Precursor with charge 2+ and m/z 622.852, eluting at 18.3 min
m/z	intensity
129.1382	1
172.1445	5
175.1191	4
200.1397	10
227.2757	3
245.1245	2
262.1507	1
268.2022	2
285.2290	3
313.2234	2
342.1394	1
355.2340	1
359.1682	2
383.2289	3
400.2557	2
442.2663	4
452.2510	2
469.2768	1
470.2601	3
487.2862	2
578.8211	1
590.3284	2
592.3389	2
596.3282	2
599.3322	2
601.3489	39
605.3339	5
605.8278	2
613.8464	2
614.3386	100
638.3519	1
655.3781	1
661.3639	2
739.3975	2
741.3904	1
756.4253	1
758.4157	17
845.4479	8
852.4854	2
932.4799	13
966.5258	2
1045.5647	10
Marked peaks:
y1	175.1191
y2	262.1507
y8	845.4479
y10	1045.5647
b2	200.1397
b4	400.2557
y2-NH3	245.1245
y3-NH3	359.1682
b4-NH3	383.2289
b9-NH3	852.4854
b10-NH3	966.5258
a2	172.1445
precursor-H2O++	613.8464
precursor-NH3++	614.3386
internal ALVA	355.2340
Candidate peptides:
* KASIDALVANSR: tentative, 55%
* KAISDALVANSR: doubtful, 35%

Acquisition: Digestion protease: trypsin. MS2 fragmentation method: HCD.